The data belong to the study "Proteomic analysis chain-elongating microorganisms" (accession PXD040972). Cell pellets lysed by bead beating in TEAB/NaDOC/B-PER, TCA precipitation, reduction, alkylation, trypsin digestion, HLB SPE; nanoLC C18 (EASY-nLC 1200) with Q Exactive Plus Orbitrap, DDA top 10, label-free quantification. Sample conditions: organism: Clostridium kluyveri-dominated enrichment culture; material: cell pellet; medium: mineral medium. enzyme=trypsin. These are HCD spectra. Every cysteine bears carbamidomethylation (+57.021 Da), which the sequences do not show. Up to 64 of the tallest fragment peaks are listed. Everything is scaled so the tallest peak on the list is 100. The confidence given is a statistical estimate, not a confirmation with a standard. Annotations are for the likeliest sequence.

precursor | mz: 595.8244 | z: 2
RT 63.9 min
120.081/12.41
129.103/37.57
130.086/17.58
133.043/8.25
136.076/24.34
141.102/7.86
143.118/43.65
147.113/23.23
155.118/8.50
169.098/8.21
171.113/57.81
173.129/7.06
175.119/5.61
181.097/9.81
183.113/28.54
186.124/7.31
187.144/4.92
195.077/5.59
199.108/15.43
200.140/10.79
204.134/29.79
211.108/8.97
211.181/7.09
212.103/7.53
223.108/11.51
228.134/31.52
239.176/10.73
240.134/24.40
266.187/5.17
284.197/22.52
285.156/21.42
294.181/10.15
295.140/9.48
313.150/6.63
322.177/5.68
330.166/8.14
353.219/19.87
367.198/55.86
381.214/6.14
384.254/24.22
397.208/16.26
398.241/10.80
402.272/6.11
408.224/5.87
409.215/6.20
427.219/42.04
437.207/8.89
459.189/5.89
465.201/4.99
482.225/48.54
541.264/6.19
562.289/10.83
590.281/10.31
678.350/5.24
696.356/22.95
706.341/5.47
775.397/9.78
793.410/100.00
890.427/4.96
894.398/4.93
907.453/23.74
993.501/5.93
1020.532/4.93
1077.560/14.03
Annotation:
- y1, 147.11
- y2, 204.13
- y3, 367.20
- y4, 482.23
- y6, 696.36
- y7, 793.41
- y7²⁺, 397.21
- y8, 907.45
- y9, 1020.53
- y10, 1077.56
- b2, 171.11
- b3, 284.20
- b4, 398.24
- y1-H2O, 129.10
- y1-NH3, 130.09
- y2-H2O, 186.12
- y4-NH3, 465.20
- y6-H2O, 678.35
- y7-H2O, 775.40
- y8-NH3, 890.43
- b3-H2O, 266.19
- b4-NH3, 381.21
- a2, 143.12
- int PT-H2O, 181.10
- int PT, 199.11
- int LN-CO, 200.14
- int NP, 212.10
- int LN, 228.13
- int GLN, 285.16
- int NPT-H2O, 295.14
- int NPT, 313.15
- int TID, 330.17
- int PTID, 427.22
- int PTIDY, 590.28
- Imm-Y, 136.08
Candidate sequences:
* LGLNPTIDYGK (confidence 0.99)
Modifications: none; Monoisotopic mass: 1189.6343 Da; Cleavages seen: 9 of 10